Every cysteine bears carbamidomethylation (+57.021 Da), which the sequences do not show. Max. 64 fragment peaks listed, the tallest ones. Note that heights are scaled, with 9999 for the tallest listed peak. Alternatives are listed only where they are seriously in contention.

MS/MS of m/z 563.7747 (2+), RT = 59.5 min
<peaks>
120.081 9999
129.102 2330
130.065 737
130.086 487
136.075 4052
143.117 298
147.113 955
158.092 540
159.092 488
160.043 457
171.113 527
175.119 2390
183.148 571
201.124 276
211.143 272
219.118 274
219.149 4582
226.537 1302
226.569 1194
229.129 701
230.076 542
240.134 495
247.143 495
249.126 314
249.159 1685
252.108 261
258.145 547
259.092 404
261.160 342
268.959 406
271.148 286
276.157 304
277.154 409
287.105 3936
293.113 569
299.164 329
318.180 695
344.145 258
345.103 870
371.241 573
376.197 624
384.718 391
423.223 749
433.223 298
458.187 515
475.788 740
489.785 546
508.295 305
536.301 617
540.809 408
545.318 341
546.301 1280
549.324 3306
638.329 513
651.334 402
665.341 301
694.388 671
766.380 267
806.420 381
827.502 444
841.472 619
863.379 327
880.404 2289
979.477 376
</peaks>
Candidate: FVNDDLFEK, secure, 99%
Mods: none
Monoisotopic mass: 1125.5342 Da
Share of listed intensity explained: 42%
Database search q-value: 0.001
Source protein: Carbohydrate ABC transporter substrate-binding protein, CUT1 family (Ferpe_0815, H9UBN8)
Location: 134-142
Species: Fervidobacterium pennivorans
Observed mass: 1125.535 Da
Cleavage: one end was not made by the enzyme
Peak identities: immonium F 120.081, y1-H2O 129.102, y1-NH3 130.086, y1 147.113, a2 219.149, b2 247.143, y2-H2O 258.145, y2 276.157, DDL internal 344.145, NDD internal 345.103, y3 423.223, NDDL internal 458.187, y4 536.301, y5 651.334, y7-NH3 863.379, y7 880.404, y8 979.477

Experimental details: Derived from Fervidobacterium pennivorans DSM 9078. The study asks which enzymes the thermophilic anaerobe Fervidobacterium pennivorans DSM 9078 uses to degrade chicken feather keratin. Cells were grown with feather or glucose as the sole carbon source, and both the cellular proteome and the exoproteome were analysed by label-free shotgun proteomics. Experimental condition: strain: DSM 9078; genome: CP003260. Digest: trypsin. Spectra were acquired on Orbitrap Exploris 480.